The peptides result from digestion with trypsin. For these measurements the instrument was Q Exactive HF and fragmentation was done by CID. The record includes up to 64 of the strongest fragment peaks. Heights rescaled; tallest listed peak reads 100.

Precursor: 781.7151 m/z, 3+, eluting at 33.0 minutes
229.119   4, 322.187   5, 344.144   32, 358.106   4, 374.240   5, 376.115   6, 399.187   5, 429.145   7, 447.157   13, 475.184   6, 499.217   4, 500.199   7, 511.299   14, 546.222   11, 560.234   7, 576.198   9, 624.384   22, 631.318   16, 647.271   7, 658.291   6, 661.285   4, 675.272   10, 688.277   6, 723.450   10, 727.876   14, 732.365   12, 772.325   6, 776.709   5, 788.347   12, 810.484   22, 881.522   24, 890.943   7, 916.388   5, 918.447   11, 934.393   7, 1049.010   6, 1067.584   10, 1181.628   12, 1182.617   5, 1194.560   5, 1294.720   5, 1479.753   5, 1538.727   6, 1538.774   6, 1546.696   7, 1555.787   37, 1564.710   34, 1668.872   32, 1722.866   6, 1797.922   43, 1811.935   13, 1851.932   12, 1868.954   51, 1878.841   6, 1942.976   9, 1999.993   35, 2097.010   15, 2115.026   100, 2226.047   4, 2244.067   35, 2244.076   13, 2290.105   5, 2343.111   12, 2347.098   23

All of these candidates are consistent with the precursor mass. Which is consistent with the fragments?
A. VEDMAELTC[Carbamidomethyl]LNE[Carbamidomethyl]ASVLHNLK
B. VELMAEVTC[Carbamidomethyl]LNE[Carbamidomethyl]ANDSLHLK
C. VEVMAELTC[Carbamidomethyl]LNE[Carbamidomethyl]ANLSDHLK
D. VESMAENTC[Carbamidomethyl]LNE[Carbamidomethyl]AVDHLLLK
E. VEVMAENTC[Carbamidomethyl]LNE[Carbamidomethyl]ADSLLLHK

A - VEDMAELTC[Carbamidomethyl]LNE[Carbamidomethyl]ASVLHNLK.

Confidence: 0.90
Matched peaks: b2 229.12 | b3 344.14 | internal-EDM-H2O 358.11 | y3 374.24 | internal-EDM 376.12 | internal-EDMA 447.16 | b4 475.18 | y4 511.30 | b5 546.22 | y5 624.38 | a6 647.27 | b6 675.27 | y6 723.45 | y12²⁺ 727.88 | b7 788.35 | y7 810.48 | y8 881.52 | y15-NH3²⁺ 890.94 | y18-H2O²⁺ 1049.01 | y9 1067.58 | y10 1181.63 | y11 1294.72 | y13-NH3 1538.77 | y13 1555.79 | y14 1668.87 | y15 1797.92 | y16-NH3 1851.93 | y16 1868.95 | y17 1999.99 | y18-H2O 2097.01 | y18 2115.03 | y19-H2O 2226.05 | y19 2244.07